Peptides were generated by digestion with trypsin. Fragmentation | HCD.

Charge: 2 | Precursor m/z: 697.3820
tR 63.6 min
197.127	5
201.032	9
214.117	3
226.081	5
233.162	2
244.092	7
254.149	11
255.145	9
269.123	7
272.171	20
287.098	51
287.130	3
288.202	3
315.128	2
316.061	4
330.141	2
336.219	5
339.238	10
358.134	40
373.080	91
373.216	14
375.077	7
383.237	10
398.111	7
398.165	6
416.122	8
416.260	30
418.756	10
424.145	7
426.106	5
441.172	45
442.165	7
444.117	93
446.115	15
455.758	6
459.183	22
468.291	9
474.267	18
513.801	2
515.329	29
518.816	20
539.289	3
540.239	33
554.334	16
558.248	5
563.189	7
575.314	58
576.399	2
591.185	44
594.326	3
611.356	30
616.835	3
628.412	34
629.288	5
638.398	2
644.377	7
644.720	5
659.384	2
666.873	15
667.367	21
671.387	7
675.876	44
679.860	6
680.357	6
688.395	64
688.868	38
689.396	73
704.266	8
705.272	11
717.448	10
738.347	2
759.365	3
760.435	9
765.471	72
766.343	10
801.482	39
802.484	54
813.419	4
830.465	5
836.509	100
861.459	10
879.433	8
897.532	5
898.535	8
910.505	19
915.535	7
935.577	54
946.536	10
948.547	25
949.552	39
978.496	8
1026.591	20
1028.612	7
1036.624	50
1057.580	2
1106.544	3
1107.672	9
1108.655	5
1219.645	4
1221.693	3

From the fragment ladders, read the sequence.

For the precursor at m/z 697.3820 in charge state 2+, the neutral mass is 1392.749 Da.

In the y series, reading runs from the C-terminus and begins at water plus a proton (19.018):
y2 288.202: +269.184 = possibly L/I + R
y(n) 416.260: +128.058 = possibly Q, or A + G
y(n) 515.329: +99.069 = V
y(n) 628.412: +113.083 = L/I
y(n) 765.471: +137.059 = H
y(n) 836.509: +71.038 = A
y(n) 935.577: +99.068 = V
y(n) 1036.624: +101.047 = T
y(n) 1221.693: +185.069 = possibly A + N, or G + Q
Subtract the last y ion from the whole peptide (MH+): 172.06 = possibly D + G

b-ion series, N-terminus onward, starting at 1.007 (a proton):
b(n) 287.098: +286.091 = residues not identified by this step
b(n) 358.134: +71.036 = A
b(n) 459.183: +101.049 = T
b(n) 558.248: +99.065 = V
b(n) 629.288: +71.040 = A
b(n) 766.343: +137.055 = H
b(n) 879.433: +113.090 = L/I
b(n) 978.496: +99.063 = V
b(n) 1219.645: +241.149 = possibly L/I + Q
(MH+ - H2O) less the final b ion: 156.10 = R

Given the precursor mass, the b ion at 287.098 and the y ion at 1221.693 break bonds that are 114.03 apart: N
Given the precursor mass, the b ion at 1219.645 and the y ion at 288.202 break bonds that are 113.08 apart: L/I

That gives [172.06]NATVAHLV[128.058]LR; these steps do not settle the rest. Mass does not tell L from I, so L stands for either.

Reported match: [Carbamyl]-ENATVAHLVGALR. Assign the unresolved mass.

Gap 172.06 -> [Carbamyl]-E (172.048)
Gap 128.058 -> GA (128.059)
The peptide's calculated mass is 1392.747 Da.

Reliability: high, 99%
Fragment annotation:
- 288.202: y2
- 416.260: y4
- 515.329: y5
- 628.412: y6
- 765.471: y7
- 383.237: y7++
- 836.509: y8
- 418.756: y8++
- 935.577: y9
- 468.291: y9++
- 1036.624: y10
- 518.816: y10++
- 554.334: y11++
- 1221.693: y12
- 611.356: y12++
- 287.098: b2
- 358.134: b3
- 459.183: b4
- 558.248: b5
- 629.288: b6
- 766.343: b7
- 879.433: b8
- 978.496: b9
- 1219.645: b12
- 441.172: b4-H2O
- 540.239: b5-H2O
- 330.141: a3
- 738.347: a7
- 688.868: prec-NH3++